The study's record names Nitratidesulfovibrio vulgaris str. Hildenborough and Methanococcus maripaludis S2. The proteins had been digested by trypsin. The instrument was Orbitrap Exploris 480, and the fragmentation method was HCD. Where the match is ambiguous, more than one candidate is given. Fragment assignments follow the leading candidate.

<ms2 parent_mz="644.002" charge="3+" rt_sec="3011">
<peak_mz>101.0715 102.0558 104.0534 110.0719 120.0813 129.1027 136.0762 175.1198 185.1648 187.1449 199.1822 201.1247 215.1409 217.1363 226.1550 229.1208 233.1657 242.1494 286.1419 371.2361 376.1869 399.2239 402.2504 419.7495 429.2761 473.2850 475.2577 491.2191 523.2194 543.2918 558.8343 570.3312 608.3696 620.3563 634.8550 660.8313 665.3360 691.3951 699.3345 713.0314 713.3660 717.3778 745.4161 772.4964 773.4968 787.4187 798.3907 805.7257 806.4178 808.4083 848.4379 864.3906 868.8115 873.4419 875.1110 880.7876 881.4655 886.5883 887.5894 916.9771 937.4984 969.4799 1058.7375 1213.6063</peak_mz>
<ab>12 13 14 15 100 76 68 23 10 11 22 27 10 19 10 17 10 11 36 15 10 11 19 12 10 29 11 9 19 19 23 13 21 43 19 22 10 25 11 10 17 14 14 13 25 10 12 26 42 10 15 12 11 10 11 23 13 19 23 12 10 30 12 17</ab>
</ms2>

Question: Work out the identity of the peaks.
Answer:
mz,ion
175.1198,y1 +R
402.2504,y3 +VQ
473.2850,y4 +A
620.3563,y5 +F
691.3951,y6 +A
806.4178,y7 +D
969.4799,y8 +Y
1213.6063,y10 +PF
717.3778,b6
199.1822,a2
491.2191,internal-EDFV
523.2194,internal-PFYD
101.0715,Imm-Q
102.0558,Imm-E
120.0813,Imm-F
136.0762,Imm-Y

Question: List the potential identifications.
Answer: ILEDFVPFYDAFAVQR (0.99)

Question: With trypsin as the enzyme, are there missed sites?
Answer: Count: 0.

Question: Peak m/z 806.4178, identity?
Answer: The peak at m/z 806.4178 belongs to y7, i.e. the last 7 residues (DAFAVQR), charge 1+.